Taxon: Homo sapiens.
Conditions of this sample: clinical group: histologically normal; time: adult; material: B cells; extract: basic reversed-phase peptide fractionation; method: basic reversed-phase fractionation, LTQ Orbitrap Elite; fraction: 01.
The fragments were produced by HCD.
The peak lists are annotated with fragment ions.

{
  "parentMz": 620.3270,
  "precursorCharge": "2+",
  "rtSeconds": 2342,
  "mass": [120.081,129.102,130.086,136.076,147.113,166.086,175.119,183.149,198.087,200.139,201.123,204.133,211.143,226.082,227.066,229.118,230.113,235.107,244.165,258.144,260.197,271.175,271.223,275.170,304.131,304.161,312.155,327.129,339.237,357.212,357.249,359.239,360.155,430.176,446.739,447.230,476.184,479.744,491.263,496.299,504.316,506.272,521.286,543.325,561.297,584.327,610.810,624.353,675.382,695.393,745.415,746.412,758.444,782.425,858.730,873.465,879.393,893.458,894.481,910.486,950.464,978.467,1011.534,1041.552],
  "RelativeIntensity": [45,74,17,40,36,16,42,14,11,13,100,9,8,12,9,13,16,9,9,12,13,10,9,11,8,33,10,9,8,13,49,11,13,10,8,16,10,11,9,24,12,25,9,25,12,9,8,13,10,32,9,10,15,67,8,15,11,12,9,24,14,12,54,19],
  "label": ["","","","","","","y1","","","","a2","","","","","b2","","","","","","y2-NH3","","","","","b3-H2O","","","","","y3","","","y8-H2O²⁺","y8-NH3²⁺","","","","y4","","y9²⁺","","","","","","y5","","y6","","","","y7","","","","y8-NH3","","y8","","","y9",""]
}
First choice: DITQSAQHALR - confident, 99%
PTMs: none | Elemental formula: C51H86N18O18 | Calculated mass: 1238.6367 Da | Precursor mass error: +2.2 ppm | Intensity explained: 38% | Bond coverage: 8 of 10 | Neutral mass: 1238.639 Da | Stretches of unproven order: D1-I2, A9-L10